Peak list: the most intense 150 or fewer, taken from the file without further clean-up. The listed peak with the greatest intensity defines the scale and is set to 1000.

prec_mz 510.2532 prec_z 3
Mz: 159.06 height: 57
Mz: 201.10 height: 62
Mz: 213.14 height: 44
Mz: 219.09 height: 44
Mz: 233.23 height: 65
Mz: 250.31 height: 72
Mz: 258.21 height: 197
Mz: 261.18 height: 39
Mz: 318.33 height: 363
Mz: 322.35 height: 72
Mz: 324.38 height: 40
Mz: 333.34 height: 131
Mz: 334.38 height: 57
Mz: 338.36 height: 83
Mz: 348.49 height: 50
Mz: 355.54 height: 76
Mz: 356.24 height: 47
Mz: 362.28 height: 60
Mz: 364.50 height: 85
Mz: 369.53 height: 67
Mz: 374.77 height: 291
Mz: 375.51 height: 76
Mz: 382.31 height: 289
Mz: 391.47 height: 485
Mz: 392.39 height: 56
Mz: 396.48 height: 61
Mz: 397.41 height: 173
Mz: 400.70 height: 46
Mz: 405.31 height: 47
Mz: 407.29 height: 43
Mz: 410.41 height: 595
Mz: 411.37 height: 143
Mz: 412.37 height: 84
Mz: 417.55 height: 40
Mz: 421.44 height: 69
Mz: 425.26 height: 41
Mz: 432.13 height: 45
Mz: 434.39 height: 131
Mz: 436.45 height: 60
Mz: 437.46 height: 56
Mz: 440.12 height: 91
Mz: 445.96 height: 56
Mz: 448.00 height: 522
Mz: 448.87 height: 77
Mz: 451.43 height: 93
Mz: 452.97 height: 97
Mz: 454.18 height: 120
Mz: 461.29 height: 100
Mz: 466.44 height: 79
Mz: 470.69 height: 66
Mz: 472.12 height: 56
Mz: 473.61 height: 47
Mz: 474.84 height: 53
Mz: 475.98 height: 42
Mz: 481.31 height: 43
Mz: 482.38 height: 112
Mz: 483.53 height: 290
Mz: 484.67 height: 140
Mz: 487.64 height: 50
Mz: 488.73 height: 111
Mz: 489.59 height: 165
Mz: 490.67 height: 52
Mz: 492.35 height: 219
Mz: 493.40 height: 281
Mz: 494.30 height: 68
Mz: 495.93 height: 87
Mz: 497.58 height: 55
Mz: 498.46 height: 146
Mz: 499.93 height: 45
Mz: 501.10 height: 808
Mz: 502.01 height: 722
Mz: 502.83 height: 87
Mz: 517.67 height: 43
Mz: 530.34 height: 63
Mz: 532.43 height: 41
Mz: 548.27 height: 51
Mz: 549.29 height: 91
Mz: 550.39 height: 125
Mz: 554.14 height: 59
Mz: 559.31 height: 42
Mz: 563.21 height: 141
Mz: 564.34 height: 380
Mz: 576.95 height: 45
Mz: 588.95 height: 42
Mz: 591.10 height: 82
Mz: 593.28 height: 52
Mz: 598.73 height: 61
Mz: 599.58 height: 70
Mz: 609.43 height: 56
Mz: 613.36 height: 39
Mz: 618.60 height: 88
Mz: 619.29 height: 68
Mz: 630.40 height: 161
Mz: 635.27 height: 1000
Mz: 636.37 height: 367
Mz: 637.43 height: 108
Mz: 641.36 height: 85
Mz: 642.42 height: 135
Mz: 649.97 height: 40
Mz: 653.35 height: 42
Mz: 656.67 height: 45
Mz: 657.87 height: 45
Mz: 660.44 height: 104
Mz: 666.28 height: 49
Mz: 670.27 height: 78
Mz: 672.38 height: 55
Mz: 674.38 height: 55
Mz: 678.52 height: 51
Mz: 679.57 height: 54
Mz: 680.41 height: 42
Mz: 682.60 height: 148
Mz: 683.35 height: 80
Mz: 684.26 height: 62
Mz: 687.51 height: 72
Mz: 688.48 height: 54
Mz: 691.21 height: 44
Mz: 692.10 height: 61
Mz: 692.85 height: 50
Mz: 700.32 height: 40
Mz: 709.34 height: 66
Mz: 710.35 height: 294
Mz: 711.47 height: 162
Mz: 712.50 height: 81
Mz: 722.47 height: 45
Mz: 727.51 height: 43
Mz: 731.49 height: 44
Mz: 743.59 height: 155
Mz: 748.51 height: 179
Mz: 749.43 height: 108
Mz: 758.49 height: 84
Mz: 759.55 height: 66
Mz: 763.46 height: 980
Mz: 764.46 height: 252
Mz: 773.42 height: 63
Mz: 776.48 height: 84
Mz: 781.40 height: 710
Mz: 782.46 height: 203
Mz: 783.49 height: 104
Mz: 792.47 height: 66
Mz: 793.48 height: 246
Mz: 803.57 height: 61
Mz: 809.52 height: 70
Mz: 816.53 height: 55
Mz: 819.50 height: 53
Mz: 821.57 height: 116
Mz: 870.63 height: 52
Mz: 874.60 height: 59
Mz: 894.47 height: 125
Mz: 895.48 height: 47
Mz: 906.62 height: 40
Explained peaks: 318.33 b6²⁺; 333.34 y2; 374.77 b7²⁺; 391.47 y6²⁺; 410.41 b8²⁺; 434.39 y3; 448.00 y7²⁺; 483.53 y8²⁺; 563.21 y4; 564.34 b5; 635.27 b6; 636.37 b6 M+1; 710.35 y5; 711.47 y5 M+1; 748.51 b7; 749.43 b7 M+1; 781.40 y6; 782.46 y6 M+1; 819.50 b8; 894.47 y7; 895.48 y7 M+1
Candidate sequences:
1. HSPELAIAM(+15.99)ETWK	near certain, 99%
Modified residues: oxidation on M9 | Elemental formula: C68H105N17O21S | Monoisotopic mass: 1527.7392 Da | Precursor mass error: -0.9 ppm | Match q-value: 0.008

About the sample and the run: Organisms in this study: Bathymodiolus thermophilus and Bathymodiolus azoricus. Digestion protease: trypsin. Low-resolution MS/MS; allow 0.5 m/z on fragment masses.